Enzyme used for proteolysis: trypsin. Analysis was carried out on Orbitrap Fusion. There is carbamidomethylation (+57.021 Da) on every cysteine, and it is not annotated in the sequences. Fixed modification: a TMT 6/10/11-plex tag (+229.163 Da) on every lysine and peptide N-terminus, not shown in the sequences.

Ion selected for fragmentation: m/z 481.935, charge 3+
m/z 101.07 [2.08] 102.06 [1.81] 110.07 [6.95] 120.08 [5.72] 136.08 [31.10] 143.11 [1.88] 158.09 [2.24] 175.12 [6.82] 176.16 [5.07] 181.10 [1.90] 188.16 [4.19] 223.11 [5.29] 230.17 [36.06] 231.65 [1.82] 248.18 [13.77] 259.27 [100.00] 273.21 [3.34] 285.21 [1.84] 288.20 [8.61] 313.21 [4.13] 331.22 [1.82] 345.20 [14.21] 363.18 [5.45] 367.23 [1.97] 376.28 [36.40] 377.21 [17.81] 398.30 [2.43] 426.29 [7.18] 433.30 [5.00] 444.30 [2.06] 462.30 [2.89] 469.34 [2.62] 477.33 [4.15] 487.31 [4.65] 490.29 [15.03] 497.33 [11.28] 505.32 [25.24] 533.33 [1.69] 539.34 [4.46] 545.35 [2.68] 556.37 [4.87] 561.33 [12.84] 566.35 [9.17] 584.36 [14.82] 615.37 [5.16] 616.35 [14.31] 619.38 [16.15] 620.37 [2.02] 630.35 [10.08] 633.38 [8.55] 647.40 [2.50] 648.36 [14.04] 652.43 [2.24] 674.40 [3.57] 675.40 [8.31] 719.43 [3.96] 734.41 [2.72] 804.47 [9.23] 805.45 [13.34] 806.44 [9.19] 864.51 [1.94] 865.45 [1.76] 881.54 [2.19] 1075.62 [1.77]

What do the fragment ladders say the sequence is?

The precursor m/z of 481.935 at charge 3+ translates to a neutral mass of 1442.783 Da.

y ladder, starting at 19.018 for water plus a proton, read from the C-terminus:
y1 376.28: +357.26 = K(+229.16)
y2 505.32: +129.04 = E
y3 633.38: +128.06 = Q
MH+ exceeds the last y ion by 810.41, corresponding to a gap of unknown composition

The b ions, taken from the N-terminus, build up from a proton (1.007):
b1 377.21: +376.20 = M(+15.99) with the terminal +229.16
b2 490.29: +113.08 = L/I
b3 561.33: +71.04 = A
b4 648.36: +87.03 = S

b 648.36 plus y 633.38 differs from the neutral mass plus two protons by 163.06 = Y

The matched peptide is M[Oxidation]LASYQEK, calculated mass 1442.784 Da. Telling L from I takes more than these masses.

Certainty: firm, 99%
Assigned peaks: 376.28 y(1)+ | 230.17 cleaved tag | 136.08 imm(Y) | 505.32 y(2)+ | 377.21 b(1)+ | 490.29 b(2)+ | 584.36 b(4)-CH4SO+ | 616.35 y(3)-NH3+ | 648.36 b(4)+ | 561.33 b(3)+ | 497.33 b(3)-CH4SO+ | 630.35 b(4)-H2O+ | 633.38 y(3)+ | 426.29 b(2)-CH4SO+ | 615.37 y(3)-H2O+ | 487.31 y(2)-H2O+ | 462.30 a(2)+ | 101.07 imm(Q) | 620.37 a(4)+ | 102.06 imm(E) | 533.33 a(3)+